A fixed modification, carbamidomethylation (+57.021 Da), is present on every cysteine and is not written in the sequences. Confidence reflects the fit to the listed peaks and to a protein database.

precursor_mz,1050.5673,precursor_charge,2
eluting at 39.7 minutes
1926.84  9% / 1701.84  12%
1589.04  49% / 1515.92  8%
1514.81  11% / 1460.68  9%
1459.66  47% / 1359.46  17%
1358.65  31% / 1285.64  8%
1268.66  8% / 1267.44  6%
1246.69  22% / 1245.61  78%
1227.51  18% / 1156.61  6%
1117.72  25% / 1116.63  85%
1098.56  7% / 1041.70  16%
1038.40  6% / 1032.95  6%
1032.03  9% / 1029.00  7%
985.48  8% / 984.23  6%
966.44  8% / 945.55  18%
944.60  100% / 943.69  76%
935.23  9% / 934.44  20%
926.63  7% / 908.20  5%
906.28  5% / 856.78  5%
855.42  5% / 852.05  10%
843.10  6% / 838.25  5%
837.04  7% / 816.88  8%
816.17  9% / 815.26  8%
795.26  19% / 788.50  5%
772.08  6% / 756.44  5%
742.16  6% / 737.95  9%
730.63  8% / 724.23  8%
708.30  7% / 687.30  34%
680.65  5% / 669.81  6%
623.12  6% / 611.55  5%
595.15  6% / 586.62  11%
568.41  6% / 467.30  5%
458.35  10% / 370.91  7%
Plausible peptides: {"VDALIETLEGDEKTGAGIIR": 0.99}
Chemical formula: C90H154N24O33
Error: +4.3 ppm
Backbone bonds with an ion: 13 of 19
Neutral mass: 2099.120 Da
Peak assignments:
1926.84  9% unassigned / 1701.84  12% y16
1589.04  49% y15 / 1515.92  8% b14 iso1
1514.81  11% b14 / 1460.68  9% y14 iso1
1459.66  47% y14 / 1359.46  17% y13 iso1
1358.65  31% y13 / 1285.64  8% b12
1268.66  8% b12-NH3 / 1267.44  6% b12-H2O
1246.69  22% y12 iso1 / 1245.61  78% y12
1227.51  18% unassigned / 1156.61  6% b11
1117.72  25% y11 iso1 / 1116.63  85% y11
1098.56  7% y11-H2O / 1041.70  16% unassigned
1038.40  6% unassigned / 1032.95  6% unassigned
1032.03  9% unassigned / 1029.00  7% unassigned
985.48  8% unassigned / 984.23  6% unassigned
966.44  8% b9-H2O / 945.55  18% y9 iso1
944.60  100% y9 / 943.69  76% y18^2
935.23  9% unassigned / 934.44  20% unassigned
926.63  7% y9-H2O / 908.20  5% y17^2
906.28  5% unassigned / 856.78  5% unassigned
855.42  5% b8 / 852.05  10% unassigned
843.10  6% unassigned / 838.25  5% unassigned
837.04  7% unassigned / 816.88  8% unassigned
816.17  9% unassigned / 815.26  8% y8
795.26  19% y15^2 / 788.50  5% unassigned
772.08  6% unassigned / 756.44  5% unassigned
742.16  6% unassigned / 737.95  9% unassigned
730.63  8% y14^2 / 724.23  8% b7-H2O
708.30  7% unassigned / 687.30  34% y7
680.65  5% unassigned / 669.81  6% unassigned
623.12  6% unassigned / 611.55  5% unassigned
595.15  6% unassigned / 586.62  11% y6
568.41  6% y6-H2O / 467.30  5% unassigned
458.35  10% y4 / 370.91  7% unassigned

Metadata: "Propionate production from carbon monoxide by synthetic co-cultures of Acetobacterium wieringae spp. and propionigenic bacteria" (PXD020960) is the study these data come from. Organisms in this study: Acetobacterium wieringae and Anaerotignum neopropionicum DSM 3847. Sample details: strain: Acetobacterium wieringae strain JM + Anaerotignum neopropionicum DSM 3847; material: cell pellet; treatment: carbon monoxide with 20 mM acetate; medium: basal medium with 1 mM formate, 0.1 g/L yeast extract, 20 mM acetate, CO/N2/CO2 (50:30:20) headspace; time: day 4; extract: SDS lysate, in-gel trypsin digest; fraction: gel slice 2. Proteins were subjected to digestion with trypsin. Fragmentation by CID; spectra measured on LTQ Orbitrap. Expect fragment mass errors of up to 0.5 m/z.